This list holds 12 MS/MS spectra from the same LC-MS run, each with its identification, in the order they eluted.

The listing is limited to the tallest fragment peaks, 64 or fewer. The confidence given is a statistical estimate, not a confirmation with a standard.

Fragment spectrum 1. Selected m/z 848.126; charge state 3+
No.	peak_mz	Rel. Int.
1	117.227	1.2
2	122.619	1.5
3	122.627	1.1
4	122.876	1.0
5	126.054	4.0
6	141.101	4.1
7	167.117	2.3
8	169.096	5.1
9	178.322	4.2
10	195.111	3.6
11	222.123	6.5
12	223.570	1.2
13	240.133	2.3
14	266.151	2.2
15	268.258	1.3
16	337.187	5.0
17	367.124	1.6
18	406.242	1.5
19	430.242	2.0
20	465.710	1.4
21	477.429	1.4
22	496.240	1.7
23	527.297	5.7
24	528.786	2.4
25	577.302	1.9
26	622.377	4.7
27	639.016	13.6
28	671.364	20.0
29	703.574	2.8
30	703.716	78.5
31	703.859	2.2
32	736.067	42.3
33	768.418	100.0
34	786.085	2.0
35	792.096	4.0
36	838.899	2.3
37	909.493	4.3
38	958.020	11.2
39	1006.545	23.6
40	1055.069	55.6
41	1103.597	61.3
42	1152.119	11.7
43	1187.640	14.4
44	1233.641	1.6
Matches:
1. APAPPPPPPASNRAPAPPPPPPAPGAR, 0.90
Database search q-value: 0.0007
Marked peaks: 430.242 (y9++); 527.297 (y11++); 909.493 (y19++); 958.020 (y20++); 1006.545 (y21++); 1055.069 (y22++); 1103.597 (y23++); 1152.119 (y24++); 768.418 (y24+++); 1187.640 (y25++); 792.096 (y25+++); 169.096 (b2); 240.133 (b3); 337.187 (b4); 222.123 (b3-H2O); 1233.641 (b13-NH3); 141.101 (a2); 167.117 (internal PP-CO); 195.111 (internal PP); 266.151 (internal PAP)

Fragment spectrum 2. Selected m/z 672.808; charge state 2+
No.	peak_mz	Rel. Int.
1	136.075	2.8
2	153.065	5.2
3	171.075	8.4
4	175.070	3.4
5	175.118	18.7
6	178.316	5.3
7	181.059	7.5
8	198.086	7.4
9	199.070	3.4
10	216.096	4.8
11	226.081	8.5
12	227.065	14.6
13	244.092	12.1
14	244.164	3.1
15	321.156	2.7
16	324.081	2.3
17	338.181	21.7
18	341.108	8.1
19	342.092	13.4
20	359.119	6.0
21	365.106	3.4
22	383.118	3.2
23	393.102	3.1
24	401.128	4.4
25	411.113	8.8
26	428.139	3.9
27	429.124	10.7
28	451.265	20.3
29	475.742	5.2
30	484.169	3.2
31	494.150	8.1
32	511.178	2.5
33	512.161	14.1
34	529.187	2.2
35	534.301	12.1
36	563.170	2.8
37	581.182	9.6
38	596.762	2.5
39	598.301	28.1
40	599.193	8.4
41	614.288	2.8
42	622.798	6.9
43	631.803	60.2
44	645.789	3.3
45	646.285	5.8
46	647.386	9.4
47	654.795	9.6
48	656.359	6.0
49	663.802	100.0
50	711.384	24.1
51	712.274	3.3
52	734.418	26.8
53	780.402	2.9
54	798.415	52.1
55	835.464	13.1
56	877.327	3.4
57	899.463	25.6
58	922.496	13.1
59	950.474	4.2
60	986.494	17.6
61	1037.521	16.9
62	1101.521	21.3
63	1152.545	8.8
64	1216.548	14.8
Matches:
1. QDDSTSLM(ox)LYR, 0.99
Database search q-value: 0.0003
Marked peaks: 175.118 (y1); 338.181 (y2); 451.265 (y3); 598.301 (y4); 711.384 (y5); 798.415 (y6); 899.463 (y7); 986.494 (y8); 1101.521 (y9); 1216.548 (y10); 244.092 (b2); 359.119 (b3); 321.156 (y2-NH3); 534.301 (y4-CH4SO); 647.386 (y5-CH4SO); 734.418 (y6-CH4SO); 780.402 (y6-H2O); 835.464 (y7-CH4SO); 922.496 (y8-CH4SO); 1037.521 (y9-CH4SO); 1152.545 (y10-CH4SO); 226.081 (b2-H2O); 227.065 (b2-NH3); 341.108 (b3-H2O); 342.092 (b3-NH3); 428.139 (b4-H2O); 429.124 (b4-NH3); 529.187 (b5-H2O); 877.327 (b8-NH3); 216.096 (a2); 663.802 (parent-H2O++); 136.075 (immonium Y)

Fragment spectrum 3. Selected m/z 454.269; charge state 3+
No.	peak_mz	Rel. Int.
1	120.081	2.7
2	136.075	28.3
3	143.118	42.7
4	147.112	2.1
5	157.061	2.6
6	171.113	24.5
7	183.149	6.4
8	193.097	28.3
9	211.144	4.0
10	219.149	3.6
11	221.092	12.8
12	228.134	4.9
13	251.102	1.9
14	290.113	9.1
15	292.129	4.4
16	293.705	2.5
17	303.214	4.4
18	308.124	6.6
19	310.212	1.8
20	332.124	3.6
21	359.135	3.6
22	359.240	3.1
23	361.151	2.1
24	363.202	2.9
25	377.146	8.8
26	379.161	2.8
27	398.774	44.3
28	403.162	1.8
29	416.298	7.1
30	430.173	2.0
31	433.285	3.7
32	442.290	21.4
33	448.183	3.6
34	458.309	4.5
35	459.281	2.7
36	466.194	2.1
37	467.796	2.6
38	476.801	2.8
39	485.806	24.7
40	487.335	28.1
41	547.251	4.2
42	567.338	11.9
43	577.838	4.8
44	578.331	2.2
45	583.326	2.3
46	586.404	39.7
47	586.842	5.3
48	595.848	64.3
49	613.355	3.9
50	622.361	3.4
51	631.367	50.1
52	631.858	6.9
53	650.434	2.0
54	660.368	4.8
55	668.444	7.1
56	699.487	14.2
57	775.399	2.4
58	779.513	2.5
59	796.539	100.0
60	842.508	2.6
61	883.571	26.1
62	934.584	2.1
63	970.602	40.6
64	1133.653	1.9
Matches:
1. VAGYSSPIVALRK, 0.99
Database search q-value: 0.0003
Marked peaks: 147.112 (y1); 303.214 (y2); 416.298 (y3); 487.335 (y4); 586.404 (y5); 293.705 (y5++); 699.487 (y6); 796.539 (y7); 398.774 (y7++); 883.571 (y8); 442.290 (y8++); 970.602 (y9); 485.806 (y9++); 567.338 (y10++); 595.848 (y11++); 631.367 (y12++); 171.113 (b2); 228.134 (b3); 775.399 (b8); 779.513 (y7-NH3); 433.285 (y8-H2O++); 476.801 (y9-H2O++); 586.842 (y11-H2O++); 622.361 (y12-H2O++); 547.251 (b6-H2O); 143.118 (a2); 183.149 (internal PI-CO); 193.097 (internal GY-CO); 211.144 (internal PI); 221.092 (internal GY); 251.102 (internal YS); 290.113 (internal GYS-H2O); 292.129 (internal AGY); 308.124 (internal GYS); 310.212 (internal PIV); 379.161 (internal AGYS); 650.434 (internal PIVALR); 136.075 (immonium Y)

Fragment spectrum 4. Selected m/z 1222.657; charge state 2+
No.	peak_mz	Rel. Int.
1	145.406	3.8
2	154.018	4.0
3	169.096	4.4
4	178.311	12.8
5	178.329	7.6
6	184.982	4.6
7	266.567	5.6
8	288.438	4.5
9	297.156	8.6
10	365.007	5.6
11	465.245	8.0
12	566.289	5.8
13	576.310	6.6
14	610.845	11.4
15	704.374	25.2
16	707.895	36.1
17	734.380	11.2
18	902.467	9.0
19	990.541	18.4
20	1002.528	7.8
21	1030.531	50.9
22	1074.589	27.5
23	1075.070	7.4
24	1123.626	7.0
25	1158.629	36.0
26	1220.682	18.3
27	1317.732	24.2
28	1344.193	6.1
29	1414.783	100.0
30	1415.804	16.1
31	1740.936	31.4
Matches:
1. GAPAPAPAAPTGAPPPPPPPPPAPPTR, 0.90
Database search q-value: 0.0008 | Organism: Rhodotorula toruloides
Marked peaks: 1123.626 (y11); 1220.682 (y12); 1317.732 (y13); 1414.783 (y14); 707.895 (y14++); 1740.936 (y18); 990.541 (y21++); 1074.589 (y23++); 1158.629 (y25++); 297.156 (b4); 465.245 (b6); 704.374 (b9); 902.467 (b11); 1030.531 (b13); 169.096 (internal AP)

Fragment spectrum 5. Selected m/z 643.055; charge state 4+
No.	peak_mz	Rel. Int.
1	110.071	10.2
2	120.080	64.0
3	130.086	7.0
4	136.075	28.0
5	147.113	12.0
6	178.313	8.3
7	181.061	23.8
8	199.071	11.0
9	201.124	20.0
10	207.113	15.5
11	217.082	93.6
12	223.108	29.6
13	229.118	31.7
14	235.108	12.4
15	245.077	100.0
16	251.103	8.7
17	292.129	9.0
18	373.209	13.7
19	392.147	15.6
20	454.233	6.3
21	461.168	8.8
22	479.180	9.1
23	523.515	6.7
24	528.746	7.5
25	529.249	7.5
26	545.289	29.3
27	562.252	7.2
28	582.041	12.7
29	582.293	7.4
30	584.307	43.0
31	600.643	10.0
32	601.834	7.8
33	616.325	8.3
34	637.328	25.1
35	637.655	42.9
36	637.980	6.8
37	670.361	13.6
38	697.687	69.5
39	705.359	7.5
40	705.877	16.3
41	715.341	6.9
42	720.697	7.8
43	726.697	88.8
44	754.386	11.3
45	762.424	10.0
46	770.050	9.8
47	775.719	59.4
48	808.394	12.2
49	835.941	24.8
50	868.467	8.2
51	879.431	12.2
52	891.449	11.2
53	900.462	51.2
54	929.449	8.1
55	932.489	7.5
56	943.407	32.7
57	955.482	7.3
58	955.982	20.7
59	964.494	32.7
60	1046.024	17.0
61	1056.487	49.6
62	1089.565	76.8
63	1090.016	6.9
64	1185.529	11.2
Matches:
1. DEFSYQEM(ox)IAHLPLASHPNPEK, 0.99
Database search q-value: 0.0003
Marked peaks: 147.113 (y1); 373.209 (y3); 584.307 (y5); 808.394 (y7); 879.431 (y8); 1089.565 (y10); 545.289 (y10++); 601.834 (y11++); 670.361 (y12++); 705.877 (y13++); 762.424 (y14++); 835.941 (y15++); 900.462 (y16++); 600.643 (y16+++); 964.494 (y17++); 1046.024 (y18++); 697.687 (y18+++); 726.697 (y19+++); 775.719 (y20+++); 582.041 (y20++++); 245.077 (b2); 392.147 (b3); 479.180 (b4); 130.086 (y1-NH3); 868.467 (y16-CH4SO++); 891.449 (y16-H2O++); 932.489 (y17-CH4SO++); 955.482 (y17-H2O++); 955.982 (y17-NH3++); 461.168 (b4-H2O); 1090.016 (b19-H2O++); 217.082 (a2); 207.113 (internal FS-CO); 223.108 (internal SY-CO); 235.108 (internal FS); 251.103 (internal SY); 292.129 (internal YQ); 110.071 (immonium H); 120.080 (immonium F); 136.075 (immonium Y); 582.293 (y20++++ 13C)
Apparently also in the isolation window: VEIC(nem)NFSGYK, charge 2, m/z 642.80; its peaks: 229.118 (b2); 454.233 (y4); 715.341 (y6); 943.407 (y7); 1056.487 (y8); 1185.529 (y9)

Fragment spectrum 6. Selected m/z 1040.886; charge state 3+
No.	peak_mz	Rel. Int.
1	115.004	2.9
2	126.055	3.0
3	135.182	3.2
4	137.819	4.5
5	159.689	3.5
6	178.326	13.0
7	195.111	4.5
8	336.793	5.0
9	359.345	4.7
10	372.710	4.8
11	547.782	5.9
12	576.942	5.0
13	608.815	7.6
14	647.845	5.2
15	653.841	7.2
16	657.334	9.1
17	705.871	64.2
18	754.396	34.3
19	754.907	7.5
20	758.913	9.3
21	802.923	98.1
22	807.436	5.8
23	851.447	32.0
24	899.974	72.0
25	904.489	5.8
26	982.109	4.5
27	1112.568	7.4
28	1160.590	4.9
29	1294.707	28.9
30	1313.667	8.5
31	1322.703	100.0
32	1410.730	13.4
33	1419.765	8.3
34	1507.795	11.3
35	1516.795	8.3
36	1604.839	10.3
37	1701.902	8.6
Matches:
1. LPSARPSASSASPLPPPPPPPPAPLASSSYAR, 0.90
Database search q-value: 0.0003
Marked peaks: 608.815 (y12++); 1313.667 (y13); 657.334 (y13++); 1410.730 (y14); 705.871 (y14++); 1507.795 (y15); 754.396 (y15++); 1604.839 (y16); 802.923 (y16++); 1701.902 (y17); 851.447 (y17++); 899.974 (y18++); 1112.568 (b12); 1322.703 (b14); 1419.765 (b15); 1516.795 (b16); 758.913 (b16++); 807.436 (b17++); 904.489 (b19++); 547.782 (b12-H2O++); 1294.707 (a14); 195.111 (internal PP)

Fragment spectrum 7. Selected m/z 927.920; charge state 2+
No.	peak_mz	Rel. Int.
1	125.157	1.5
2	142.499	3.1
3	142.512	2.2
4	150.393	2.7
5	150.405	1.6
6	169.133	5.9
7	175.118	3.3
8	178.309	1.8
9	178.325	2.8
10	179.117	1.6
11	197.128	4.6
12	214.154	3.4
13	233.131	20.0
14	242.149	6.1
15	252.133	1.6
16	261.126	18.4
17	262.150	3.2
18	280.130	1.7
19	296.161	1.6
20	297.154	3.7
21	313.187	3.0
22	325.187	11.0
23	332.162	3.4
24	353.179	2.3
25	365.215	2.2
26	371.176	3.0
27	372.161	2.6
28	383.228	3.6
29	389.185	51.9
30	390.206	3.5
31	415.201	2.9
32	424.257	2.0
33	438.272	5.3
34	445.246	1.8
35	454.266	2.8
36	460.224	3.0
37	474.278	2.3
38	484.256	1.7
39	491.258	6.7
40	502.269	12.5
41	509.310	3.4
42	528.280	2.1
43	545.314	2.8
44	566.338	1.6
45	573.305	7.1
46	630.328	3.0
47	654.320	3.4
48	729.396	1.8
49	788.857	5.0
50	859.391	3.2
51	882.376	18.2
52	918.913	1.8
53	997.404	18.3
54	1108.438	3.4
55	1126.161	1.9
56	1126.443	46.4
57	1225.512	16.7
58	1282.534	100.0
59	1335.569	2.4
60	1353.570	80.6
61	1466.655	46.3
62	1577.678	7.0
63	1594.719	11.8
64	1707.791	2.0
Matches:
1. M(ox)LQLAGVEDC(nem)YTQSR, 0.99
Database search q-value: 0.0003 | Organism: Rhodotorula toruloides
Marked peaks: 175.118 (y1); 262.150 (y2); 390.206 (y3); 491.258 (y4); 654.320 (y5); 882.376 (y6); 997.404 (y7); 1126.443 (y8); 1225.512 (y9); 1282.534 (y10); 1353.570 (y11); 1466.655 (y12); 1594.719 (y13); 1707.791 (y14); 261.126 (b2); 389.185 (b3); 502.269 (b4); 573.305 (b5); 630.328 (b6); 729.396 (b7); 1108.438 (y8-H2O); 1335.569 (y11-H2O); 1577.678 (y13-NH3); 788.857 (y13-H2O++); 197.128 (b2-CH4SO); 325.187 (b3-CH4SO); 371.176 (b3-H2O); 372.161 (b3-NH3); 438.272 (b4-CH4SO); 484.256 (b4-H2O); 509.310 (b5-CH4SO); 233.131 (a2); 545.314 (a5); 918.913 (parent-H2O++); 214.154 (internal LQ-CO); 242.149 (internal LQ); 313.187 (internal QLA)

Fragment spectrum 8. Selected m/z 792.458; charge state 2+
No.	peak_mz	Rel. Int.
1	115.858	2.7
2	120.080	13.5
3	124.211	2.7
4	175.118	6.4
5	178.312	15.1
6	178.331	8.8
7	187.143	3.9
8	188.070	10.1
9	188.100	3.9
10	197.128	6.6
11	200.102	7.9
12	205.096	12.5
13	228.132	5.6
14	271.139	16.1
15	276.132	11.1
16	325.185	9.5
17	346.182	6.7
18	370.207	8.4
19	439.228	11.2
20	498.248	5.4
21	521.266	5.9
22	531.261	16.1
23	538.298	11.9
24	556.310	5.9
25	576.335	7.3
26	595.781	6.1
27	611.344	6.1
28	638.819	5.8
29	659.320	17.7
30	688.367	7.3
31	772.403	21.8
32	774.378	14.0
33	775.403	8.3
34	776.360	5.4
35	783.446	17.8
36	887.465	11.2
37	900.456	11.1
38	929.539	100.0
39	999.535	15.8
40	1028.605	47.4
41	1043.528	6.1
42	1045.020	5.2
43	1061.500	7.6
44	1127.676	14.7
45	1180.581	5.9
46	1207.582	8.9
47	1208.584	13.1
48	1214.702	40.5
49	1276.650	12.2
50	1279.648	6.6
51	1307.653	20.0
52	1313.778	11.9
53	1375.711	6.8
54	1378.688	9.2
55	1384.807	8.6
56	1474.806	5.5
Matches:
1. QAAVSVVPSASSLVIR, 0.90
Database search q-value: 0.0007
Marked peaks: 175.118 (y1); 929.539 (y9); 1028.605 (y10); 1127.676 (y11); 1214.702 (y12); 1313.778 (y13); 1384.807 (y14); 200.102 (b2); 271.139 (b3); 370.207 (b4); 556.310 (b6); 439.228 (b5-H2O); 538.298 (b6-H2O); 783.446 (parent-H2O++); 197.128 (internal VP)

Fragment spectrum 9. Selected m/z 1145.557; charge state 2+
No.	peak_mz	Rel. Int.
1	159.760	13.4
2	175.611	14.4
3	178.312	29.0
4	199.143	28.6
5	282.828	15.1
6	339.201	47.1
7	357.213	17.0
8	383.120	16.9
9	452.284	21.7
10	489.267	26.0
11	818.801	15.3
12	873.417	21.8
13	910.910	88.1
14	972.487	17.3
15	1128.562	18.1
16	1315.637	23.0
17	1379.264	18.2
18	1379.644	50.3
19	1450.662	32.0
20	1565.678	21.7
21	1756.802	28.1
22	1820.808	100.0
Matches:
1. VVISAPSADAPM(ox)YVC(nem)GVNLDK, 0.90
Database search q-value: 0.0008
Marked peaks: 489.267 (y4); 873.417 (y7); 972.487 (y8); 1379.644 (y11); 1450.662 (y12); 1565.678 (y13); 1820.808 (y16); 910.910 (y16++); 199.143 (b2); 357.213 (y3-H2O); 1315.637 (y11-CH4SO); 452.284 (b5-H2O)

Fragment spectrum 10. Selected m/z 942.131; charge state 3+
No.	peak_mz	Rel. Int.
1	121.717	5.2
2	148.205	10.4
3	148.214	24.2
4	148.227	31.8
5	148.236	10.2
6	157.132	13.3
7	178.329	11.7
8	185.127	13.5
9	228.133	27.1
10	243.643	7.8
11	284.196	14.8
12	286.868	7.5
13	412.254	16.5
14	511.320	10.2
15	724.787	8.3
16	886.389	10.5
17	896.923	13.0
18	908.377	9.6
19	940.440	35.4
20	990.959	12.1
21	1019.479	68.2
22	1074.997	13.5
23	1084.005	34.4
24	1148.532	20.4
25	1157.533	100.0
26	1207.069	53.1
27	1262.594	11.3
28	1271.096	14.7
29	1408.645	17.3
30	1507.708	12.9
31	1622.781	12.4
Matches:
1. AIVQVFEGTSGIDVNATHVEFTGSSMK, 0.90
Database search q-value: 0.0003
Marked peaks: 886.389 (y8); 1408.645 (y13); 1507.708 (y14); 896.923 (y17++); 940.440 (y18++); 990.959 (y19++); 1019.479 (y20++); 1084.005 (y21++); 1157.533 (y22++); 1207.069 (y23++); 1271.096 (y24++); 185.127 (b2); 284.196 (b3); 412.254 (b4); 511.320 (b5); 1074.997 (y21-H2O++); 1148.532 (y22-H2O++); 1262.594 (y24-NH3++); 157.132 (a2); 228.133 (internal VQ)

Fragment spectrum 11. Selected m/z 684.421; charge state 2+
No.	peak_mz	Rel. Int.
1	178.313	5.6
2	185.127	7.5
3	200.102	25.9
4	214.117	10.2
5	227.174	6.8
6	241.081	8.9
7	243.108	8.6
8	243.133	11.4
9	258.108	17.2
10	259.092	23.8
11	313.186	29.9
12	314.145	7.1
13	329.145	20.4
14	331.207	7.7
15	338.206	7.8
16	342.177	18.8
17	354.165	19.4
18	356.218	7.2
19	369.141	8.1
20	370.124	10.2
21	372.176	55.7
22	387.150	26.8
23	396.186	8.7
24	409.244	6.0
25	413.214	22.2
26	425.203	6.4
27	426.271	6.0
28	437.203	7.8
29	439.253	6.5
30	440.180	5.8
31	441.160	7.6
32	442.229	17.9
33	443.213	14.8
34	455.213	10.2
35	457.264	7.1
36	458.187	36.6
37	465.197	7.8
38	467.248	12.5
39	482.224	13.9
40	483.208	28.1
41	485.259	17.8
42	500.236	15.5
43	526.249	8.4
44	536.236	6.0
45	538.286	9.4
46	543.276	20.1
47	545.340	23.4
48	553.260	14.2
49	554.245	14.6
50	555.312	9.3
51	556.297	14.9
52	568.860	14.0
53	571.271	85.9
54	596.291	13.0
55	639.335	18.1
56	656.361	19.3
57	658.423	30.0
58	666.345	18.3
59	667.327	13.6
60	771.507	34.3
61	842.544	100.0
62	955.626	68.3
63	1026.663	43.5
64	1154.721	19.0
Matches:
1. VNQAIALITIGVR, 0.99
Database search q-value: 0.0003
Marked peaks: 331.207 (y3); 545.340 (y5); 658.423 (y6); 771.507 (y7); 842.544 (y8); 955.626 (y9); 1026.663 (y10); 1154.721 (y11); 214.117 (b2); 342.177 (b3); 413.214 (b4); 568.860 (y11-H2O++); 396.186 (b4-NH3); 313.186 (internal QAI); 314.145 (internal NQA)

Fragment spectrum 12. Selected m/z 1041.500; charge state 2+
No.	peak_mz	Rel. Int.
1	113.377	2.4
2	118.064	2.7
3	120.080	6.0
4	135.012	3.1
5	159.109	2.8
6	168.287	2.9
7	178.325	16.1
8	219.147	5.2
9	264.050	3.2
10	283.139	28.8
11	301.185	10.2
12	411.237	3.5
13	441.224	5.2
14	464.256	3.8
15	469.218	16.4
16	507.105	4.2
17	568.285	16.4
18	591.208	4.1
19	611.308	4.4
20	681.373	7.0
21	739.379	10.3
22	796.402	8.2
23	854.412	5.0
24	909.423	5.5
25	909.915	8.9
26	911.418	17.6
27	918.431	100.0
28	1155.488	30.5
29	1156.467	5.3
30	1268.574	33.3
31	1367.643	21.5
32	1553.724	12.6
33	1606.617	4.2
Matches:
1. FVPGQWVIDEGDGAFYGPK, 0.99
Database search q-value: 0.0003
Marked peaks: 301.185 (y3); 464.256 (y4); 611.308 (y5); 739.379 (y7); 854.412 (y8); 911.418 (y9); 1155.488 (y11); 1268.574 (y12); 1367.643 (y13); 1553.724 (y14); 918.431 (y17++); 909.423 (y17-H2O++); 909.915 (y17-NH3++); 796.402 (b7-H2O); 219.147 (a2); 283.139 (internal PGQ); 469.218 (internal PGQW); 568.285 (internal PGQWV); 681.373 (internal PGQWVI); 120.080 (immonium F)

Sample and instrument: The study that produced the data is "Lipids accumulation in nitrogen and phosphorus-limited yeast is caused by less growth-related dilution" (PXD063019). The study's record names Yarrowia lipolytica and Rhodotorula toruloides. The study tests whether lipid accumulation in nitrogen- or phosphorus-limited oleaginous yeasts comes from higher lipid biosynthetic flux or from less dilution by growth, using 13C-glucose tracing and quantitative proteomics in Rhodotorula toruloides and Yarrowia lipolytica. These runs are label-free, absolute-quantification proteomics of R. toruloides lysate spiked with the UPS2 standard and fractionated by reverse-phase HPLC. Experimental condition: strain: IFO0880; material: cells; method: label-free data-dependent acquisition, Orbitrap Fusion Lumos. Cleaved with trypsin. The data were collected using HCD fragmentation.